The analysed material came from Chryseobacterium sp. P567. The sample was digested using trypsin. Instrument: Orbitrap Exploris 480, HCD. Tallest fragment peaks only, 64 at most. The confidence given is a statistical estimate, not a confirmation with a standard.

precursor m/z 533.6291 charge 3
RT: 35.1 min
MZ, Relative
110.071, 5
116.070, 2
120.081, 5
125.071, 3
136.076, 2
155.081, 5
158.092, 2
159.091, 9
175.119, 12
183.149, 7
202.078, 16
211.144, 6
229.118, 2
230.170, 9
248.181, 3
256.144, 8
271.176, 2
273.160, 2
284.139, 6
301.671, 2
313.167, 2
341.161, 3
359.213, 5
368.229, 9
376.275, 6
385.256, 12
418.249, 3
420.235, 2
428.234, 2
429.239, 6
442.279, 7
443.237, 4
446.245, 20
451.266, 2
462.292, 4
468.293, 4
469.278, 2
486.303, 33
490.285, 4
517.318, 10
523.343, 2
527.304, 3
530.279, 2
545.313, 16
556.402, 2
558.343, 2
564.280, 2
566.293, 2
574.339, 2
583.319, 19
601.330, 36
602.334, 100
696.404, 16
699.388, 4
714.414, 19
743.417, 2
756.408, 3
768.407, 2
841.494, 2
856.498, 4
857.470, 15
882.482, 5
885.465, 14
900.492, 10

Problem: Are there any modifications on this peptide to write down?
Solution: Yes. Modification(s): a TMT 6/10/11-plex tag on the N-terminus.

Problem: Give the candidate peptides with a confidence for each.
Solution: (tmt)-ESVGPWLDTPIR
Match confidence: very strong

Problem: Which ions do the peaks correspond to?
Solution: int(GP) (155.081); y1-17 (158.092); W immonium (159.091); y1 (175.119); int(PI-28) (183.149); int(PI) (211.144); int(LD) (229.118); intact tag (230.170); int(PW-28) (256.144); y2-17 (271.176); int(PW) (284.139); int(GPW) (341.161); b1 (359.213); y3-17 (368.229); y3 (385.256); a2 (418.249); b2-18 (428.234); b2 (446.245); y4-18 (468.293); y4-17 (469.278); y4 (486.303); a3 (517.318); b3-18 (527.304); b3 (545.313); a4 (574.339); y5-18 (583.319); y5 (601.330); b4 (602.334); y6-18 (696.404); b5 (699.388); y6 (714.414); a6 (857.470); y7-18 (882.482); b6 (885.465); y7 (900.492)

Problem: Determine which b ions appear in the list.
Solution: b1, b2, b3, b4, b5 and b6.

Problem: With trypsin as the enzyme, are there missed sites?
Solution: None present.

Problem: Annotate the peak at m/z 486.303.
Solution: m/z 486.303 is identified as y4, representing the last 4 residues (TPIR), charge 1+.

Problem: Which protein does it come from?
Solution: Uroporphyrinogen decarboxylase (hemE, A0AAD0Z1J4, Chryseobacterium indologenes), residues 90 to 101.